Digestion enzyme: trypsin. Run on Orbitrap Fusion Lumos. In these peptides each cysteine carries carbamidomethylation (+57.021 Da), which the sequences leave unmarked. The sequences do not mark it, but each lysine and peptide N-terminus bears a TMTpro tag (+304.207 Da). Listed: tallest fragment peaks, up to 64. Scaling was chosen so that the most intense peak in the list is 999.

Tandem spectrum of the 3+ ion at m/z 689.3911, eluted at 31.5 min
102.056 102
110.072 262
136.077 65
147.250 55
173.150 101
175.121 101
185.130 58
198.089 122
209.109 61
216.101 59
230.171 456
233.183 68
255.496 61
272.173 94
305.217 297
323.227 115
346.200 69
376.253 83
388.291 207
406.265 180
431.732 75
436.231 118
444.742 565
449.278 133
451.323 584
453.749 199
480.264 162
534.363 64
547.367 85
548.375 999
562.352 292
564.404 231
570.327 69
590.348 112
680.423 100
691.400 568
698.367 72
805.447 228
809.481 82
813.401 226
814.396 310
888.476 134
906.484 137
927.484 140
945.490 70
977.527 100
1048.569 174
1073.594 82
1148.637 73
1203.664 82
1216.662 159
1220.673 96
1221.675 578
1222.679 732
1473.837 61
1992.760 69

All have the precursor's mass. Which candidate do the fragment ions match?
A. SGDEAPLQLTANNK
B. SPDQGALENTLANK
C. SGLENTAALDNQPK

C
In terms of matched b and y ions, the counts are 1 for A, 1 for B and 8 for C.

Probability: 90%
Matched peaks: 548.38 = y2, 451.32 = y1, 691.40 = b4, 444.74 = y5-NH3++, 305.22 = tag ion, 562.35 = b3, 805.45 = b5, 1048.57 = b8, 906.48 = b6, 888.48 = b6-H2O, 449.28 = b2, 102.06 = imm. E, 977.53 = b7, 534.36 = a3